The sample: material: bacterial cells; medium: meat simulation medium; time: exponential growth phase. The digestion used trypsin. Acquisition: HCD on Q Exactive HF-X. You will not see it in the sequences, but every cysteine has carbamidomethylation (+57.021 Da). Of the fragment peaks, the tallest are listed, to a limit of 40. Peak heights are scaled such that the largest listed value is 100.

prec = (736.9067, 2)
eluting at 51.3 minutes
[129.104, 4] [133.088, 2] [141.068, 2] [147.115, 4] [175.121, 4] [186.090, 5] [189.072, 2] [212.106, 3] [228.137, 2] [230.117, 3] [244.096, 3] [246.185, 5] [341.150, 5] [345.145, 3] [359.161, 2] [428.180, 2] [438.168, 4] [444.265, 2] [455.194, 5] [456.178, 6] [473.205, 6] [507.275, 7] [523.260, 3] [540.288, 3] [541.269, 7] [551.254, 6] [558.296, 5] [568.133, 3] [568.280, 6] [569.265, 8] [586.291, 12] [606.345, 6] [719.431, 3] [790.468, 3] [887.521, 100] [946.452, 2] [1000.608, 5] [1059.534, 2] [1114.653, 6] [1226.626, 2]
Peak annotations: y1 175.121, y4 507.275, y5 606.345, y6 719.431, y7 790.468, y8 887.521, y8++ 444.265, y9 1000.608, y10 1114.653, b3 230.117, b4 359.161, b5 473.205, b6 586.291, b3-H2O 212.106, b4-H2O 341.150, b5-H2O 455.194, b5-NH3 456.178, b6-H2O 568.280, b6-NH3 569.265, a6 558.296, internal NI 228.137, internal EN 244.096, internal TEN 345.145
Peptide call: AGTENIPAIVGFQR - confident
Explained intensity: 78%; Neutral mass: 1471.799 Da